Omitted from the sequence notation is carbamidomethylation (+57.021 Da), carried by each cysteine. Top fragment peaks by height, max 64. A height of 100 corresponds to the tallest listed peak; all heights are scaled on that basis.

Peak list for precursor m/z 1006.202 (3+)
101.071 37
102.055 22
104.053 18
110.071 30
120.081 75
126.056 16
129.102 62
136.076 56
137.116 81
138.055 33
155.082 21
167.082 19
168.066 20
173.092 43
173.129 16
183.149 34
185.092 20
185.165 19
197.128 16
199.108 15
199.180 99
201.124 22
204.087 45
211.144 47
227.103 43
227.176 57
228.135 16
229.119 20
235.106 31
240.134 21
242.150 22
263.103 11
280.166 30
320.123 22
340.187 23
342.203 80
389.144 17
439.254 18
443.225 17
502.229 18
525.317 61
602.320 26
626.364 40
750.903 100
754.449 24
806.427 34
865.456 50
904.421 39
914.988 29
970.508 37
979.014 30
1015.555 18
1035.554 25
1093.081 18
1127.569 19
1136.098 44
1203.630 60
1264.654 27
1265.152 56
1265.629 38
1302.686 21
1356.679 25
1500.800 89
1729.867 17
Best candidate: LLDFGSLSNLQVTQPTVGMNFKTPRGPV
Match confidence: very strong
Modified residues: none
Formula: C135H218N36O40S
Monoisotopic mass: 3015.5852 Da
Taxon: Homo sapiens
Order taken from the database: G5-L7, S8-N9, T13-Q14, P15-T16, G18-M19, N20-F21, P24-V28
Assigned peaks:
mz,ion
750.903,y14^2
199.180,a2
1500.800,y14
342.203,b3
120.081,Imm-F
525.317,y5
1203.630,y11
227.176,b2
1265.152,y24^2 isotope
865.456,y16^2
1136.098,y21^2
626.364,y6
101.071,Imm-Q
970.508,y18-17^2
806.427,y15-17^2
235.106,int. DF-28
979.014,y18^2
914.988,y17^2
1264.654,y24^2
602.320,y11^2
1035.554,y19^2
754.449,y7
201.124,int. SL
242.150,int. LQ
320.123,int. DFG
1302.686,y12
155.082,int. GP
229.119,int. LD
1127.569,y21-17^2
1015.555,y9
104.053,Imm-M
443.225,int. SNLQ
197.128,y2-18
173.129,int. SL-28
228.135,int. NL
199.108,int. PT
263.103,int. DF

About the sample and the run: The sample was obtained from Homo sapiens. Recorded for this sample: strain: MCF-7; material: cell lysate; method: SILAC, Q Exactive; silac pair: MCF-7 vs MCF-7 control. Fragmentation was done with HCD.